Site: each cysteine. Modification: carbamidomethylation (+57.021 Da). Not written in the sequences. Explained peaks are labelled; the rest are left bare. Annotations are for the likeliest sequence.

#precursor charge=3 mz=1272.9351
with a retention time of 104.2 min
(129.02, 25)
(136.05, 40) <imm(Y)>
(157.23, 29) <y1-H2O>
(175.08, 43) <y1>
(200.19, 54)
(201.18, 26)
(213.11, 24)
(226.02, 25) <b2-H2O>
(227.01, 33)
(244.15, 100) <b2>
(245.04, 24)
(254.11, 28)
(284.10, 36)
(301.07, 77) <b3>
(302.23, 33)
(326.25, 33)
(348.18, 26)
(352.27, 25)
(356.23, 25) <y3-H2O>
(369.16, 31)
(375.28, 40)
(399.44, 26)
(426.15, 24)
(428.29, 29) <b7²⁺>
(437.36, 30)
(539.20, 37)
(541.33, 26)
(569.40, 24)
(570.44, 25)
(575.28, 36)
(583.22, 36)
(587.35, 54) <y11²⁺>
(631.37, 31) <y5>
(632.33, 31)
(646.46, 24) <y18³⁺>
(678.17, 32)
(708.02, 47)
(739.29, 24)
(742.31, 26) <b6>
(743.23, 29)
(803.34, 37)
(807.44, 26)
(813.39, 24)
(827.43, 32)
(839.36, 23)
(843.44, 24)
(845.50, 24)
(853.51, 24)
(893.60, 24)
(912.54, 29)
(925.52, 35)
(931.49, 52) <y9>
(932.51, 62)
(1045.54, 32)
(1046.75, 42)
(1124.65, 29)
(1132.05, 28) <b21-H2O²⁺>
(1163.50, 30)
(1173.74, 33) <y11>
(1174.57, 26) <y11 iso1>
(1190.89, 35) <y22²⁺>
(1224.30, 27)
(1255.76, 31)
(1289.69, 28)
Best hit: DQGYMFITGPDVIKDVTGEDVTFDELGGADEQAKR
Estimated confidence: 90%
Modified residues: none
Molecular formula: C165H254N42O60S
Theoretical neutral mass: 3815.7836 Da
Precursor error: -0.0 ppm
Explained intensity: 32%
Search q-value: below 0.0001
Protein match: Propionyl-CoA carboxylase beta chain (MSMEG_6391, A0R616)
Neutral mass: 3815.783 Da
Stretches of unproven order: D1-Q2, Y4-F6, T8-I13, K14-T17, G18-D24, E25-L26, G27-D30, E31-K34

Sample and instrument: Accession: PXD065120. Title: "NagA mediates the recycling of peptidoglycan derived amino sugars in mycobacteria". Taxonomy: Mycolicibacterium smegmatis. Sample details: material: whole cells; medium: Middlebrook 7H9; time: mid-exponential phase (OD600 0.8); genotype: wild type. Digestion of the proteins employed trypsin. The measurements were made on Orbitrap Fusion. Fragments were measured at unit resolution, so match them within 0.5 m/z.